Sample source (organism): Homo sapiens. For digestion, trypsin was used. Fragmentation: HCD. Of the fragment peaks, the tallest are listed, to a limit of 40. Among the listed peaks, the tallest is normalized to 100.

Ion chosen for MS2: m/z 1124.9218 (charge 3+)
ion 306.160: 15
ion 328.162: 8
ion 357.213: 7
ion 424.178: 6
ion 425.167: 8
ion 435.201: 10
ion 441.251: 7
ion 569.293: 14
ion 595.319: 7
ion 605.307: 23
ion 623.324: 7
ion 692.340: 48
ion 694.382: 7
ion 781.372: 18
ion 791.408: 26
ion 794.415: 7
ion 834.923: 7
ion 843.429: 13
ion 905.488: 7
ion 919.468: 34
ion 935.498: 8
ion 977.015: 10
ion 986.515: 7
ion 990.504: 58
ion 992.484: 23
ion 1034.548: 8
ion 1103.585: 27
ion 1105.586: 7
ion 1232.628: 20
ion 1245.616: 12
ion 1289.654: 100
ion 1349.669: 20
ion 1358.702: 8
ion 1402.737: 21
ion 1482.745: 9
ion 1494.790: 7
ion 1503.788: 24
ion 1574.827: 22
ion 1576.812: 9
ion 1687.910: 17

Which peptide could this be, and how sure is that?
LKDPDPDPNPGVINNVLATIGELAQVSGLEMR
Probability: 99%
Also possible: nothing close

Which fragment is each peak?
306.160 → y2+
328.162 → internal NNV
357.213 → b3+
425.167 → internal DPDP
435.201 → y3+
569.293 → b5+
595.319 → internal PGVINN
605.307 → y5+
692.340 → y6+
781.372 → b7+
791.408 → y7+
834.923 → b16-NH3++
843.429 → b16++
919.468 → y8+
935.498 → b18++
977.015 → b19-H2O++
990.504 → y9+
1103.585 → y10+
1105.586 → y21-NH3++
1232.628 → y11+
1245.616 → b12+
1289.654 → y12+
1358.702 → b13+
1402.737 → y13+
1503.788 → y14+
1574.827 → y15+
1687.910 → y16+

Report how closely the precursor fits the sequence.
theoretical_mz=1124.9204; error=+1.2 ppm.

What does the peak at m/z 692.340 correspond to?
Identity of m/z 692.340: y6+ - the last 6 residues (SGLEMR), charge 1+.

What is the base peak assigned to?
Ion y12+ is the peak at m/z 1289.654: the last 12 residues (GELAQVSGLEMR), charge 1+.

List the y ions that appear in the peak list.
y2, y3, y5, y6, y7, y8, y9, y10, y11, y12, y13, y14, y15 and y16.